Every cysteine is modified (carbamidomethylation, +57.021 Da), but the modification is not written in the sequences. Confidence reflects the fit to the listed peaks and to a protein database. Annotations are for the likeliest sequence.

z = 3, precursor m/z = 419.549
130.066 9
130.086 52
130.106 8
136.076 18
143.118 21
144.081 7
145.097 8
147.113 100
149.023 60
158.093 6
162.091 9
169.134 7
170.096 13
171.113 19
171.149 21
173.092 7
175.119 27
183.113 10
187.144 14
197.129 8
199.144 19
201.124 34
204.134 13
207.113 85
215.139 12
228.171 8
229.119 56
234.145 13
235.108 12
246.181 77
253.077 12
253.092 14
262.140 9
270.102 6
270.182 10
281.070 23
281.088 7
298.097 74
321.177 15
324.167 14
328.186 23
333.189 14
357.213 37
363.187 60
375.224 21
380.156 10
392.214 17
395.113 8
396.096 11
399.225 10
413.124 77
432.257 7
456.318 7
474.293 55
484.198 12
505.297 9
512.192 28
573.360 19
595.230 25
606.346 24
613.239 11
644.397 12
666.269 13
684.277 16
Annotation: y1 +K (147.113) | y2 +V (246.181) | y3 +E (375.224) | y4 +V (474.293) | y5 +V (573.360) | y6 +A (644.397) | b2 +CH (298.097) | b3 +D (413.124) | b4 +V (512.192) | b5 +T (613.239) | b6 +A (684.277) | y1-17 (130.086) | y2-18 (228.171) | y3-18 (357.213) | b3-18 (395.113) | b5-18 (595.230) | b6-18 (666.269) | a2 (270.102) | a4 (484.198) | internal AV-28 (143.118) | internal TA-28 (145.097) | internal AV (171.113) | internal VV-28 (171.149) | internal TA (173.092) | internal VT-18 (183.113) | internal VV (199.144) | internal VT (201.124) | internal VE (229.119) | internal HD (253.092) | internal AVV (270.182) | internal VVE (328.186) | internal AVVE (399.225)
Best candidate: CHDVTAVVEVK, near certain, 99%
Molecular formula: C53H89N15O18S; Source protein: Secreted frizzled-related protein 3 (FRZB, F6WNV3); Location: 210-220; Measured neutral mass: 1255.625 Da; Order not shown by the fragments: C1-H2

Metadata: Sample origin: Equus caballus. The sample: material: synovial fluid; health: healthy; collection: post mortem, abattoir; extract: ProteoMiner low-abundance protein enrichment, on-bead tryptic digest. The sample was digested using trypsin. The peptides were measured on Q Exactive.